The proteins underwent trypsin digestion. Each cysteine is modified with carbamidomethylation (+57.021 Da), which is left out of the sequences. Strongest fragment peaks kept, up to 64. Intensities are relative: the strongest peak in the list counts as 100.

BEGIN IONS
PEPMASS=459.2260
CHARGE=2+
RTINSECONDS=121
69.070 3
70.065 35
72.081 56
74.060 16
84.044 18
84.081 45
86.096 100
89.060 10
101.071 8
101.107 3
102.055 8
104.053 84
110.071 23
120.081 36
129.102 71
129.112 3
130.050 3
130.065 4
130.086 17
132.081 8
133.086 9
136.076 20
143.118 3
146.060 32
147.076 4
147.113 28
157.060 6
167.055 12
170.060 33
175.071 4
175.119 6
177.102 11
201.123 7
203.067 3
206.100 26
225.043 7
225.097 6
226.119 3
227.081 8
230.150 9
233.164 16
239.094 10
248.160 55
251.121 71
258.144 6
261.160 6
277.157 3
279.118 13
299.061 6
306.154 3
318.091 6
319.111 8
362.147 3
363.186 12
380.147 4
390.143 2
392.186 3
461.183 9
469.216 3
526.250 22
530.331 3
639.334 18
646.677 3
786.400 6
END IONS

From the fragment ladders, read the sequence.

The neutral mass of the precursor (m/z 459.2260, 2+) is 916.437 Da.

Stepping through the y ions from the C-terminus, beginning from water plus a proton (19.018):
y1 147.113: +128.095 = K
y2 248.160: +101.047 = T
y3 363.186: +115.026 = D
y4 526.250: +163.064 = Y
y5 639.334: +113.084 = L/I
y6 786.400: +147.066 = F
Remaining mass between the last y ion and MH+: 131.04 = M

The match is MFIYDTK (calculated mass 916.436 Da). The mass differences alone cannot distinguish L from I.

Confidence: very high
Annotation: Imm-T at 74.060 | Imm-K-NH3 at 84.081 | Imm-L/I at 86.096 | Imm-K at 101.107 | Imm-M at 104.053 | Imm-F at 120.081 | y1-H2O at 129.102 | y1-NH3 at 130.086 | Imm-Y at 136.076 | y1 at 147.113 | y2-H2O at 230.150 | int. FI-CO at 233.164 | y2 at 248.160 | a2 at 251.121 | int. FI at 261.160 | int. IY at 277.157 | b2 at 279.118 | y3 at 363.186 | int. YDT at 380.147 | y4 at 526.250 | y5 at 639.334 | y6 at 786.400